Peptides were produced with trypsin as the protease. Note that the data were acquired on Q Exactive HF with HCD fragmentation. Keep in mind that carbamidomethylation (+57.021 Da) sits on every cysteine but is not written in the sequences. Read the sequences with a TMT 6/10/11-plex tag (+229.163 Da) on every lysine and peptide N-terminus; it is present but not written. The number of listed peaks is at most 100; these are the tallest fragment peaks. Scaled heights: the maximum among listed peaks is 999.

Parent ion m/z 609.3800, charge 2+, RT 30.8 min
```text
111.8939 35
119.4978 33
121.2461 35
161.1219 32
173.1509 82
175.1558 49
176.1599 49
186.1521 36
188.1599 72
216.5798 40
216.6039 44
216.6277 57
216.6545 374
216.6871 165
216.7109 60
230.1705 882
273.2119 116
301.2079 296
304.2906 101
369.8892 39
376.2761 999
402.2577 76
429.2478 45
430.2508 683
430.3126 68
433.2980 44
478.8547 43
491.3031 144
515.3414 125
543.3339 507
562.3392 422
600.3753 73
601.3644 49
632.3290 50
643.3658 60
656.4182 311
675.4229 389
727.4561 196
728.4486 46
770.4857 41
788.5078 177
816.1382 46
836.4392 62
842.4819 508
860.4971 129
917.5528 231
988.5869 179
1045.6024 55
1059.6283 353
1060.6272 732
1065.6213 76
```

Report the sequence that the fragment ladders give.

The precursor m/z of 609.3800 at charge 2+ translates to a neutral mass of 1216.745 Da.

Start at 19.018 (water plus a proton) and follow the y series from the C-terminus:
y1 376.2761: +357.2583 = K(+229.16)
y2 491.3031: +115.0270 = D
y3 562.3392: +71.0361 = A
y4 675.4229: +113.0837 = L/I
y5 788.5078: +113.0849 = L/I
y6 917.5528: +129.0450 = E
Difference between MH+ and the last y ion: 300.20 = A with the terminal +229.16

b series (read from the N-terminus; start 1.007, a proton):
b1 301.2079: +300.2006 = A with the terminal +229.16
b2 430.2508: +129.0429 = E
b3 543.3339: +113.0831 = L/I
b4 656.4182: +113.0843 = L/I
b5 727.4561: +71.0379 = A
b6 842.4819: +115.0258 = D
Last b ion to MH+ minus water: 357.26 = K(+229.16)

For the matched peptide, AEIIADK, the calculated mass is 1216.743 Da. Caveat: nothing in these steps tells L from I.

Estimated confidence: high, 99%
Ion assignments: intact tag 230.1705; a1 273.2119; b1 301.2079; y1 376.2761; a2 402.2577; b2 430.2508; y2 491.3031; a3 515.3414; b3 543.3339; y3 562.3392; precursor-H2O^2 600.3753; b4 656.4182; y4 675.4229; b5 727.4561; y5 788.5078; b6 842.4819; y6 917.5528